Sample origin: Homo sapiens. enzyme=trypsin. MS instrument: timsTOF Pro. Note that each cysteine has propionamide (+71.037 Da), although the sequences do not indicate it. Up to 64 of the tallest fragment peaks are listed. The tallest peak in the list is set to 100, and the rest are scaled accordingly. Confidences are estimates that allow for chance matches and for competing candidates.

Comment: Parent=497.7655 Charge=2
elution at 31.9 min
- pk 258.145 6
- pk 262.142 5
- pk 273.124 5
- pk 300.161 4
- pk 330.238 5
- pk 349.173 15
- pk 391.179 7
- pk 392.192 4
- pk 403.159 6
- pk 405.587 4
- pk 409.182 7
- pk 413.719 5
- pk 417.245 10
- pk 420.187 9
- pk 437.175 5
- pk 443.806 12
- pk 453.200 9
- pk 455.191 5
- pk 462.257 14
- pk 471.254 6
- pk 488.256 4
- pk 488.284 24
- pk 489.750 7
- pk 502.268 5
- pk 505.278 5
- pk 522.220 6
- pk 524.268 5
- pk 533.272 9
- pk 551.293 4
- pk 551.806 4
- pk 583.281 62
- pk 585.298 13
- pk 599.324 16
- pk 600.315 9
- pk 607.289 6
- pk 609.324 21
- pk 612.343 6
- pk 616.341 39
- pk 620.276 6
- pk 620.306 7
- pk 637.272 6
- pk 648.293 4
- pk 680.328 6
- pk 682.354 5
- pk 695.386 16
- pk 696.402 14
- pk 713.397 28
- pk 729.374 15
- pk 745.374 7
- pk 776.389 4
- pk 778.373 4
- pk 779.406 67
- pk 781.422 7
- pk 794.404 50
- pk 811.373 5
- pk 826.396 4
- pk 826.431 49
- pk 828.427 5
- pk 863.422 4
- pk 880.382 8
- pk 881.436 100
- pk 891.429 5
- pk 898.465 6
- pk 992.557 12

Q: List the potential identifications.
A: ISGQFLSDK
Match probability: 0.99
Other candidates: n/a

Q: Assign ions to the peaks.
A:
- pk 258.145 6 b3
- pk 262.142 5 y2
- pk 273.124 5 ?
- pk 300.161 4 ?
- pk 330.238 5 ?
- pk 349.173 15 y3
- pk 391.179 7 ?
- pk 392.192 4 ?
- pk 403.159 6 ?
- pk 405.587 4 ?
- pk 409.182 7 ?
- pk 413.719 5 ?
- pk 417.245 10 ?
- pk 420.187 9 internal SGQF
- pk 437.175 5 ?
- pk 443.806 12 ?
- pk 453.200 9 ?
- pk 455.191 5 ?
- pk 462.257 14 y4
- pk 471.254 6 ?
- pk 488.256 4 ?
- pk 488.284 24 ?
- pk 489.750 7 ?
- pk 502.268 5 ?
- pk 505.278 5 a5
- pk 522.220 6 ?
- pk 524.268 5 ?
- pk 533.272 9 b5
- pk 551.293 4 ?
- pk 551.806 4 ?
- pk 583.281 62 ?
- pk 585.298 13 ?
- pk 599.324 16 ?
- pk 600.315 9 ?
- pk 607.289 6 ?
- pk 609.324 21 y5
- pk 612.343 6 ?
- pk 616.341 39 ?
- pk 620.276 6 ?
- pk 620.306 7 ?
- pk 637.272 6 ?
- pk 648.293 4 ?
- pk 680.328 6 ?
- pk 682.354 5 ?
- pk 695.386 16 ?
- pk 696.402 14 ?
- pk 713.397 28 ?
- pk 729.374 15 ?
- pk 745.374 7 ?
- pk 776.389 4 y7-H2O
- pk 778.373 4 ?
- pk 779.406 67 ?
- pk 781.422 7 ?
- pk 794.404 50 y7
- pk 811.373 5 ?
- pk 826.396 4 ?
- pk 826.431 49 ?
- pk 828.427 5 ?
- pk 863.422 4 y8-H2O
- pk 880.382 8 ?
- pk 881.436 100 y8
- pk 891.429 5 ?
- pk 898.465 6 ?
- pk 992.557 12 ?

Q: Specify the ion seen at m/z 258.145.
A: At m/z 258.145 the ion is b3, which denotes the first 3 residues (ISG), charge 1+.

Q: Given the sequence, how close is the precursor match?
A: Error in ppm: +3.4 (calculated m/z 497.7638).

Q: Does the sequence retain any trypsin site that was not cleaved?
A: None present.